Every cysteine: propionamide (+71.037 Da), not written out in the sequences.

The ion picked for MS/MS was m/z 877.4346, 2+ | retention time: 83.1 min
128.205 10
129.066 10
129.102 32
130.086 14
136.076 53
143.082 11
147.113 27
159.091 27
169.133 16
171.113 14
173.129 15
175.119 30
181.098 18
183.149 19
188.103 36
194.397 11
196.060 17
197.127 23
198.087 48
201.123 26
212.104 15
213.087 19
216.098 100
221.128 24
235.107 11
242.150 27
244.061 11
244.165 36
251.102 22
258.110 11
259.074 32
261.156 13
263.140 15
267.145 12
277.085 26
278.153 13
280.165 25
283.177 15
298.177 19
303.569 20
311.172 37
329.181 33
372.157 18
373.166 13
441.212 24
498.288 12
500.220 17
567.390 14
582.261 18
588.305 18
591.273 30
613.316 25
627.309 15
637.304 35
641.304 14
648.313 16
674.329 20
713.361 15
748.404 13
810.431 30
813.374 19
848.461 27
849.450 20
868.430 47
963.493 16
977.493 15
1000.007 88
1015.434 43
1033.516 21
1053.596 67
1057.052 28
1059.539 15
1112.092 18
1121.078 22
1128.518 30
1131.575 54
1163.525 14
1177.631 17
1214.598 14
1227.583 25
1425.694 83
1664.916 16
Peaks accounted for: [(129.102, "y_1-H2O"), (130.086, "y_1-NH3"), (136.076, "imm(Y)"), (147.113, "y_1"), (159.091, "imm(W)"), (188.103, "a_2"), (198.087, "b_2-H2O"), (216.098, "b_2"), (278.153, "y_2"), (280.165, "int. PTV-H2O"), (298.177, "int. PTV"), (311.172, "b_3-H2O"), (329.181, "b_3"), (441.212, "y_3"), (613.316, "int. PTVISN[+0.9840]"), (813.374, "y_5"), (868.430, "prec-H2O++"), (1015.434, "y_7"), (1128.518, "y_8"), (1227.583, "y_9"), (1425.694, "y_11")]
Proposed peptides: {"NTLPTVISN[+0.9840]WWYMK": "98%"}
Modified residues: deamidation on N9; Calculated monoisotopic mass: 1752.8545 Da; Precursor error: +0.1 ppm; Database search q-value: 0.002; Source protein: Flavin-containing monooxygenase 3 (FMO3, Q8HYJ9); Observed mass: 1752.855 Da

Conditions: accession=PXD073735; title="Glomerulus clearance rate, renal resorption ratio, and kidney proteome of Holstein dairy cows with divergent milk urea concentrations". Derived from Bos taurus. Proteins were digested with trypsin. Instrument for these spectra: Q Exactive HF.